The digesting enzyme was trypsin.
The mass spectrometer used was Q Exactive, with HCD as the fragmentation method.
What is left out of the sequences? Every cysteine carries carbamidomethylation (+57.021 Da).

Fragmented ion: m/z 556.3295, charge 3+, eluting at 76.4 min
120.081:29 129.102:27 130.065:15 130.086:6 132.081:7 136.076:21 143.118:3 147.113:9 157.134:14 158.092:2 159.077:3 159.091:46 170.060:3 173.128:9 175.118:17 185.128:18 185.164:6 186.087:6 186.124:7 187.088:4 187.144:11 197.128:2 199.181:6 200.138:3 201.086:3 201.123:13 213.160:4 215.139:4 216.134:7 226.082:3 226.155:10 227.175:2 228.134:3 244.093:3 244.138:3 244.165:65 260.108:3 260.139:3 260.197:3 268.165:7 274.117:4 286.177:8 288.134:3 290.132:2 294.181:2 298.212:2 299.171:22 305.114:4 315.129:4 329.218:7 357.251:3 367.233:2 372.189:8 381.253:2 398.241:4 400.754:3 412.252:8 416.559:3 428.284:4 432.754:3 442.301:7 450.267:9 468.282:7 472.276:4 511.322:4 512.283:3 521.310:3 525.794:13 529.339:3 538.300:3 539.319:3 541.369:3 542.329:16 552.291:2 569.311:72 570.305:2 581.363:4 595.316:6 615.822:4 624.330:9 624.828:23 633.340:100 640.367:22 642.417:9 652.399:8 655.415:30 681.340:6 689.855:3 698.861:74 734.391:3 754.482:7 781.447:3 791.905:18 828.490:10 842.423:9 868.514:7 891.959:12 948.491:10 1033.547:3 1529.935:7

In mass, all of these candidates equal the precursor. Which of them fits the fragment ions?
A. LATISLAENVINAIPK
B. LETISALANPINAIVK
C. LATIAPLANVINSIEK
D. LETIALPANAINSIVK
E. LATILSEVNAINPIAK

LATISLAENVINAIPK, option A. Matched fragment ions of the b and y series: 10 for A, 4 for B, 3 for C, 1 for D and 6 for E.

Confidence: 0.99
What each peak is: 147.113 (y1); 244.165 (y2); 357.251 (y3); 428.284 (y4); 542.329 (y5); 655.415 (y6); 754.482 (y7); 868.514 (y8); 185.128 (b2); 286.177 (b3); 129.102 (y1-H2O); 130.086 (y1-NH3); 226.155 (y2-H2O); 525.794 (y10-H2O(2+)); 268.165 (b3-H2O); 381.253 (b4-H2O); 468.282 (b5-H2O); 581.363 (b6-H2O); 652.399 (b7-H2O); 781.447 (b8-H2O); 157.134 (a2); 299.171 (int INA); 315.129 (int AEN); 398.241 (int VINA); 412.252 (int INAI)